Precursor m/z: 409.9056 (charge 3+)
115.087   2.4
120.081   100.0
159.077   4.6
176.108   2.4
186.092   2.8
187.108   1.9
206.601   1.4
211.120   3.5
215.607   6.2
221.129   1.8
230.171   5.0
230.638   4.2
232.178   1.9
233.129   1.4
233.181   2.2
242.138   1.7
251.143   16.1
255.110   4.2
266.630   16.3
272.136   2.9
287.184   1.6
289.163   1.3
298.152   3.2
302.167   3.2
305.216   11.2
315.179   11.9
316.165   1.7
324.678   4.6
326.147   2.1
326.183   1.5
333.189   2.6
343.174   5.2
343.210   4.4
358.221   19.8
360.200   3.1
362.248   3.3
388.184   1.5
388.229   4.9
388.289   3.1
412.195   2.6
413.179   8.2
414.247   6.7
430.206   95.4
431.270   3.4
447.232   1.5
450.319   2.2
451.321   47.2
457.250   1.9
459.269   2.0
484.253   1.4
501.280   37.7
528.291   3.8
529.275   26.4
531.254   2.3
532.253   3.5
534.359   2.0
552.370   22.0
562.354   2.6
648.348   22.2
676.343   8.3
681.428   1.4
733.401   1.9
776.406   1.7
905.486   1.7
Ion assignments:
* 451.321 = y1 +K[+304.2071]
* 552.370 = y2 +T
* 159.077 = b2 +SA
* 315.179 = b3 +R
* 430.206 = b4 +D
* 215.607 = b4++
* 529.275 = b5 +V
* 676.343 = b6 +F
* 534.359 = y2-H2O
* 681.428 = y3-H2O
* 298.152 = b3-NH3
* 412.195 = b4-H2O
* 413.179 = b4-NH3
* 206.601 = b4-H2O++
* 287.184 = a3
* 501.280 = a5
* 648.348 = a6
* 272.136 = internal RD
* 343.174 = internal ARD
* 120.081 = imm(F)
* 305.216 = cleaved tag
Best hit: SARDVFTK[+304.2071] 99%
Calculated monoisotopic mass: 1226.6944 Da | Precursor error: +0.5 ppm | Backbone bonds with an ion: 6 of 7 | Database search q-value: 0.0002 | Source protein: Non-selective voltage-gated ion channel VDAC1 (Vdac1, Q60932) | Protein positions: 26-33 | Observed mass: 1226.695 Da

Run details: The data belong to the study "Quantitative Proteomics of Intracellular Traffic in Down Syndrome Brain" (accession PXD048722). The sample was sourced from Mus musculus. Sample conditions: strain: Ts65Dn x B6C3F1 offspring; material: cerebral cortex synaptic fraction; extract: Triton-insoluble synaptic fraction. Digestion: trypsin. Tandem mass spectra were obtained on Orbitrap Fusion.